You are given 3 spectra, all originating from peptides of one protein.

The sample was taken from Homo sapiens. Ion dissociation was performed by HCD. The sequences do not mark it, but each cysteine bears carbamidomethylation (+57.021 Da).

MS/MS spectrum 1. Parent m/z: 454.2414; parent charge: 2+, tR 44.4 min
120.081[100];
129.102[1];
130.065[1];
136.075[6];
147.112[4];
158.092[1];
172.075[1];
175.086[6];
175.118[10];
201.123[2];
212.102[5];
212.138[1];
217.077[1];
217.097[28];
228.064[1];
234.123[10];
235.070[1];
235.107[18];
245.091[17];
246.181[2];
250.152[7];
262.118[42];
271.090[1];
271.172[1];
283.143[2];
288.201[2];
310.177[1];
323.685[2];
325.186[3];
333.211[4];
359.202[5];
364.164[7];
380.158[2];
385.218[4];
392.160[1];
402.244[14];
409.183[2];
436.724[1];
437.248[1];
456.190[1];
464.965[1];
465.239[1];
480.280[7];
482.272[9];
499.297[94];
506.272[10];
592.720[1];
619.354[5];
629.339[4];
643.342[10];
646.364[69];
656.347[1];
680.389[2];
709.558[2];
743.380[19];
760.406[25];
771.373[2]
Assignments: {"175.118": "y1", "288.201": "y2", "402.244": "y3", "499.297": "y4", "250.152": "y4(2+)", "646.364": "y5", "323.685": "y5(2+)", "760.406": "y6", "262.118": "b2", "409.183": "b3", "158.092": "y1-17", "271.172": "y2-17", "385.218": "y3-17", "482.272": "y4-17", "629.339": "y5-17", "743.380": "y6-17", "245.091": "b2-17", "392.160": "b3-17", "234.123": "a2", "212.102": "PN internal", "325.186": "PNI internal", "120.081": "immonium F"}
Suggested sequence: FNFPNIR
Confidence in the match: 0.99

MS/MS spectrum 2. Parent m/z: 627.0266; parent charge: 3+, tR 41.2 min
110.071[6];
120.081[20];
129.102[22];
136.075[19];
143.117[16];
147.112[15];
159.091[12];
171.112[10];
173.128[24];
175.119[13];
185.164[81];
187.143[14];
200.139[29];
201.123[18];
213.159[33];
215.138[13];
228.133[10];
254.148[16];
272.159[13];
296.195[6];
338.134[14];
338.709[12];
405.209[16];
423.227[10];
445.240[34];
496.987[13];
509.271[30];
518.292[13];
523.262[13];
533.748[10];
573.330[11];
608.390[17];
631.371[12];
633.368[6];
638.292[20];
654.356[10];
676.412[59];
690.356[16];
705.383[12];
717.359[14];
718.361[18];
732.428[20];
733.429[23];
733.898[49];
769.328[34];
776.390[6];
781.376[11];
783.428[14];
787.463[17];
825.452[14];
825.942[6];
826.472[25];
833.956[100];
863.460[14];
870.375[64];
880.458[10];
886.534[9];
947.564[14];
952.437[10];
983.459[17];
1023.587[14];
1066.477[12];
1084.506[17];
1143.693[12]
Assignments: {"147.112": "y1", "445.240": "y4", "573.330": "y5", "787.463": "y7", "886.534": "y8", "1023.587": "y9", "733.898": "y13(2+)", "783.428": "y14(2+)", "833.956": "y15(2+)", "213.159": "b2", "129.102": "y1-18", "825.452": "y15-17(2+)", "296.195": "b3-18", "185.164": "a2", "110.071": "immonium H"}
Suggested sequence: LVTVSDLQHVTLKPNSK
Confidence in the match: 0.99

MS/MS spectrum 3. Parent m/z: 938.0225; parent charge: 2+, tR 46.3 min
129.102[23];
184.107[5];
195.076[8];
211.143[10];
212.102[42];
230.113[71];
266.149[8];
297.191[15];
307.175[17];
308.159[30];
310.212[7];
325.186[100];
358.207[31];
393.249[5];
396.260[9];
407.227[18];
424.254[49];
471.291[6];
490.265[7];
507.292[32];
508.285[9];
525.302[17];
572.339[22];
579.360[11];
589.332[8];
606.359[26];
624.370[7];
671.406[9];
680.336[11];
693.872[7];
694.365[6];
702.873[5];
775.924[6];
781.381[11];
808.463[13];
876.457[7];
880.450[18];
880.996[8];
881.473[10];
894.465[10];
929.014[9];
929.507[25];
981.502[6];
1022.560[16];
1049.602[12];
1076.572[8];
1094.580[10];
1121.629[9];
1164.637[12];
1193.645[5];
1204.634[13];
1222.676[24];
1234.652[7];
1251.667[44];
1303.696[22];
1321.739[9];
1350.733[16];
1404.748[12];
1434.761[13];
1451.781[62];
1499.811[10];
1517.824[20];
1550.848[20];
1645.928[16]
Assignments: {"230.113": "y2", "358.207": "y3", "471.291": "y4", "572.339": "y5", "671.406": "y6", "808.463": "y7", "1049.602": "y9", "1164.637": "y10", "1251.667": "y11", "1350.733": "y12", "1451.781": "y13", "1550.848": "y14", "775.924": "y14(2+)", "880.996": "y16(2+)", "212.102": "b2", "325.186": "b3", "424.254": "b4", "525.302": "b5", "624.370": "b6", "1204.634": "b11", "1303.696": "b12", "1404.748": "b13", "702.873": "b13(2+)", "1517.824": "b14", "1645.928": "b15", "1434.761": "y13-17", "195.076": "b2-17", "307.175": "b3-18", "308.159": "b3-17", "407.227": "b4-17", "507.292": "b5-18", "606.359": "b6-18", "693.872": "b13-18(2+)", "1499.811": "b14-18", "184.107": "a2", "297.191": "a3", "396.260": "a4", "929.014": "prec-18(2+)", "929.507": "prec-17(2+)", "211.143": "PL internal", "310.212": "PLV internal"}
Suggested sequence: NPLVTVSDLQHVTLKPN
Confidence in the match: 0.99

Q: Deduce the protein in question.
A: Proline-rich protein 11 (PRR11, Q96HE9).

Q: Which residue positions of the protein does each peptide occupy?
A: FNFPNIR (64-70), NPLVTVSDLQHVTLKPN (257-273), LVTVSDLQHVTLKPNSK (259-275).

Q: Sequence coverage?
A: 26 out of 360 residues (7%).